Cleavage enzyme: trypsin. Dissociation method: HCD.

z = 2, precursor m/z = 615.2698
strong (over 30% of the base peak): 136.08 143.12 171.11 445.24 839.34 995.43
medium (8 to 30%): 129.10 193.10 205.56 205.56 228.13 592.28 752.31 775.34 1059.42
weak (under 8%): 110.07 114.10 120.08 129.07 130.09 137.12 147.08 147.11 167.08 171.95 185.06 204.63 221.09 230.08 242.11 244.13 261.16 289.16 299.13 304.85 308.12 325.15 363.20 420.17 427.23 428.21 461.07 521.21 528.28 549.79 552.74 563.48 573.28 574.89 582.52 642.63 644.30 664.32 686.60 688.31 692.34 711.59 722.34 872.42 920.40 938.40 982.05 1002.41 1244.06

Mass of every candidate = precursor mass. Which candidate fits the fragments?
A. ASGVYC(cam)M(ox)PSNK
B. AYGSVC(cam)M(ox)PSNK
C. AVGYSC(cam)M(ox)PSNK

AVGYSC(cam)M(ox)PSNK, option C. Matched b and y fragment ions: 5 for A, 7 for B and 11 for C.

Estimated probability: 99%
Annotation: a2 = 143.12 | Y immonium = 136.08 | b2 = 171.11 | y4 = 445.24 | y9-CH4SO = 995.43 | y7 = 839.34 | y9 = 1059.42 | internal GY-CO = 193.10 | y7-CH4SO = 775.34 | b3 = 228.13 | y1-H2O = 129.10 | y5 = 592.28 | y6 = 752.31 | y2 = 261.16 | y1-NH3 = 130.09 | internal GY = 221.09 | y9-H2O²⁺ = 521.21 | y5-CH4SO = 528.28 | y4-NH3 = 428.21 | y6-CH4SO = 688.31 | y8-CH4SO = 938.40 | y1 = 147.11 | y4-H2O = 427.23 | y8 = 1002.41 | internal GYS = 308.12 | y7²⁺ = 420.17 | internal PSN = 299.13 | y2-NH3 = 244.13